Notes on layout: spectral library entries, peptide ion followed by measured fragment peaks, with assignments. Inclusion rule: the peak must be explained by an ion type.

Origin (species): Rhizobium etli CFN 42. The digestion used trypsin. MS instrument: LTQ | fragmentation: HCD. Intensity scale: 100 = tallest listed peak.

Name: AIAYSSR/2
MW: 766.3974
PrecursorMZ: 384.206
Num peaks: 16
136.076 32 immonium Y
157.134 73 a2
158.093 12 y1-NH3
175.119 47 y1
185.129 18 b2
207.113 6 internal AY-CO
235.108 4 internal AY
245.125 5 y2-NH3
262.152 3 y2
332.157 8 y3-NH3
349.184 12 y3
375.200 18 precursor-H2O(2+)
512.248 24 y4
565.275 5 y5-H2O
566.257 4 y5-NH3
583.285 100 y5
Conf.: 99%

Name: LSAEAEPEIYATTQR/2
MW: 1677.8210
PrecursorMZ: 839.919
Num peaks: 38
159.077 2 internal SA
173.093 2 internal AT
173.129 2 a2
175.119 6 y1
183.113 3 b2-H2O
201.088 9 internal AE
201.124 3 b2
227.103 3 internal EP
254.150 8 b3-H2O
270.109 2 internal SAE-H2O
272.125 5 internal AEA
288.120 5 internal SAE
330.130 2 internal EAE
340.187 2 internal PEI
359.157 6 internal SAEA
373.209 2 a4
383.194 3 b4-H2O
401.204 4 b4
404.226 2 y3
444.247 2 a5
454.230 2 b5-H2O
472.241 3 b5
505.275 3 y4
539.781 4 y9(2+)
576.311 5 y5
583.273 2 b6-H2O
601.284 3 b6
739.375 10 y6
834.451 3 y7-H2O
852.458 6 y7
981.504 3 y8
1060.539 2 y9-H2O
1061.534 2 y9-NH3
1078.555 100 y9
1189.588 2 y10-H2O
1207.597 18 y10
1278.636 16 y11
1407.678 4 y12
Conf.: 99%

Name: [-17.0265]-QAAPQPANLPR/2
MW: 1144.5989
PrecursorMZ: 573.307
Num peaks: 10
175.119 22 y1
226.119 42 a3
272.173 9 y2
297.156 4 internal APQ
368.193 4 internal AAPQ
438.242 12 y8-NH3(2+)
446.755 9 y8(2+)
667.390 100 y6
795.449 6 y7
892.502 5 y8
Conf.: 98%